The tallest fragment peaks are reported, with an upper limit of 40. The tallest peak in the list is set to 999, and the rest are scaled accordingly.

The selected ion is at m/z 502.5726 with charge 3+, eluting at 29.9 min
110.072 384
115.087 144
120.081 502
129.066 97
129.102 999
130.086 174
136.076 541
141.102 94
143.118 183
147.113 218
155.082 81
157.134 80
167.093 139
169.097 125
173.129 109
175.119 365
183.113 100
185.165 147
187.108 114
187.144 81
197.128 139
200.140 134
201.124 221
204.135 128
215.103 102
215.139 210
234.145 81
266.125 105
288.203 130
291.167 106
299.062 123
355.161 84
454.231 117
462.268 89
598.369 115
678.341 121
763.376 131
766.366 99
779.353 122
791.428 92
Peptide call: [Carbamidomethyl]-AAAHWESLEYGSK
Assignment confidence: doubtful
Lower-ranked matches: AAAH[Carbamidomethyl]WESLEYGSK (doubtful); AAAHWE[Carbamidomethyl]SLEYGSK (doubtful)
The site of the modification is ambiguous.
Assigned peaks, assuming the first:
110.072 384 Imm-H
115.087 144 ?
120.081 502 ?
129.066 97 b1
129.102 999 y1-H2O
130.086 174 y1-NH3
136.076 541 Imm-Y
141.102 94 ?
143.118 183 ?
147.113 218 y1
155.082 81 ?
157.134 80 ?
167.093 139 ?
169.097 125 ?
173.129 109 ?
175.119 365 ?
183.113 100 ?
185.165 147 ?
187.108 114 ?
187.144 81 ?
197.128 139 ?
200.140 134 ?
201.124 221 ?
204.135 128 ?
215.103 102 ?
215.139 210 ?
234.145 81 y2
266.125 105 ?
288.203 130 ?
291.167 106 y3
299.062 123 ?
355.161 84 ?
454.231 117 y4
462.268 89 ?
598.369 115 ?
678.341 121 y6-H2O
763.376 131 ?
766.366 99 y7-NH3
779.353 122 ?
791.428 92 ?

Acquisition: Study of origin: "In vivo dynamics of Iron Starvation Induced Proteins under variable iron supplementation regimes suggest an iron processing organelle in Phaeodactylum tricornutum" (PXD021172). Species of origin: Phaeodactylum tricornutum. Recorded for this sample: material: cells. Peptides were generated by digestion with trypsin. The mass spectrometer used for acquisition was Q Exactive Plus.